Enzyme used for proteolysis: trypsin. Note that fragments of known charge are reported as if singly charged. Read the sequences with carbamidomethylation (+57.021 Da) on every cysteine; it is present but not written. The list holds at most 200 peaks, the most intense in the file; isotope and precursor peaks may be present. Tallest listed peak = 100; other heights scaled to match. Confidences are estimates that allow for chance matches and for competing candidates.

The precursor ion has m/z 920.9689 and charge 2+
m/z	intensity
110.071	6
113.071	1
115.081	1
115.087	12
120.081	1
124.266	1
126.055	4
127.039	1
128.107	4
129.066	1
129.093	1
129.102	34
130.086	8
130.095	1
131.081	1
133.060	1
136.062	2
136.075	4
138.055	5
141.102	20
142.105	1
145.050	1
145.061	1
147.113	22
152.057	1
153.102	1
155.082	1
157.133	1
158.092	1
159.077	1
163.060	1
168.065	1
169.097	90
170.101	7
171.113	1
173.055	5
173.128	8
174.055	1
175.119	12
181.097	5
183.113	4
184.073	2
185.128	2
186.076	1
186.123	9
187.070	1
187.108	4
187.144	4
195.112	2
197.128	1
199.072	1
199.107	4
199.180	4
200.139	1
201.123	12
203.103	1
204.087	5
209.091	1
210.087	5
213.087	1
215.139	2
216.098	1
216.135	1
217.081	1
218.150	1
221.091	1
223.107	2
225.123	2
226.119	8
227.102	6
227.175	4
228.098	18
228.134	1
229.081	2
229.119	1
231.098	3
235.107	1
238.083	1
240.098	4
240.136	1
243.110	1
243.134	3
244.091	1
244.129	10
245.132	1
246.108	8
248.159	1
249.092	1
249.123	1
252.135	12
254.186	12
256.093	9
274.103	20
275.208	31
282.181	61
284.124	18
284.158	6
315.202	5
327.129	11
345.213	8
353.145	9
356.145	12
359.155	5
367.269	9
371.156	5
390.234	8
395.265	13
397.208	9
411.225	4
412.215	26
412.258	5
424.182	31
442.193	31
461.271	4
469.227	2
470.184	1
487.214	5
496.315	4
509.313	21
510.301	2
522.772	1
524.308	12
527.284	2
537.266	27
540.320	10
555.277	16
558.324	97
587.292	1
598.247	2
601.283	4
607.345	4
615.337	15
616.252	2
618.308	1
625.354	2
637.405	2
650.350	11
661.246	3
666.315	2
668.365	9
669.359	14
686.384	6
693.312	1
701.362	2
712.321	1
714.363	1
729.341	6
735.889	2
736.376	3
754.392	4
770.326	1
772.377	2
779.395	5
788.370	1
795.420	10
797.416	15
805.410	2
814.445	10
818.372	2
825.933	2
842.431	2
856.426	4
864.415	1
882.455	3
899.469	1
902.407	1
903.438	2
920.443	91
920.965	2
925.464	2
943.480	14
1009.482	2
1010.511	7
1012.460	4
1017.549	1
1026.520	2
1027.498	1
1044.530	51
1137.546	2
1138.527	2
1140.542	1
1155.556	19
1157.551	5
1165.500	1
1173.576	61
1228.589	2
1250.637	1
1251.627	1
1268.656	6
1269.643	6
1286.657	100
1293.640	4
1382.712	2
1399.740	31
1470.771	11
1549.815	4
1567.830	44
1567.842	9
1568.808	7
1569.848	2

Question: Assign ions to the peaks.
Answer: 147.113 y1 +K, 275.208 y2 +K, 390.234 y3 +D, 461.271 y4 +A, 558.324 y5 +P, 686.384 y6 +Q, 814.445 y7 +Q, 943.480 y8 +E, 1044.530 y9 +T, 522.772 y9²⁺, 1173.576 y10 +E, 587.292 y10²⁺, 1286.657 y11 +L, 1399.740 y12 +I, 1470.771 y13 +A, 735.889 y13²⁺, 1567.830 y14 +P, 173.055 b2 +N[Deamidated]G, 274.103 b3 +T, 371.156 b4 +P, 442.193 b5 +A, 555.277 b6 +I, 668.365 b7 +L, 1027.498 b10 +ETE, 1155.556 b11 +Q, 129.102 y1-H2O, 130.086 y1-NH3, 669.359 y6-NH3, 925.464 y8-H2O, 1026.520 y9-H2O, 1268.656 y11-H2O, 1382.712 y12-NH3, 1549.815 y14-H2O, 825.933 y15-H2O²⁺, 256.093 b3-H2O, 353.145 b4-H2O, 424.182 b5-H2O, 537.266 b6-H2O, 650.350 b7-H2O, 779.395 b8-H2O, 1009.482 b10-H2O, 1137.546 b11-H2O, 1138.527 b11-NH3, 145.061 a2, 246.108 a3, 527.284 a6, 920.965 precursor²⁺, 131.081 internal GT-CO, 141.102 internal PA-CO, 157.133 internal AI-CO, 159.077 internal GT, 169.097 internal PA, 171.113 internal TP-CO, 181.097 internal TP-H2O, 185.128 internal AI, 187.070 internal AD, 199.107 internal TP, 199.180 internal IL-CO, 203.103 internal ET-CO, 213.087 internal ET-H2O, 215.139 internal LE-CO, 216.135 internal DK-CO, 225.123 internal LE-H2O, 226.119 internal QP, 227.175 internal IL, 231.098 internal ET, 243.134 internal LE, 244.129 internal DK, 282.181 internal PAI, 284.124 internal PAD, 359.155 internal TEQ, 395.265 internal PAIL, 412.215 internal PADK, 487.214 internal TEQQ, 524.308 internal PAILE, 625.354 internal PAILET, 142.105 internal PA-CO+i, 170.101 internal PA+i, 245.132 internal DK+i

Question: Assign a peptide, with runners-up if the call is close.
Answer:
1) N[Deamidated]GTPAILETEQQPADKK: 99%

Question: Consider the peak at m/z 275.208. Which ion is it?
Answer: It is y2 at m/z 275.208: the last 2 residues (KK), charge 1+.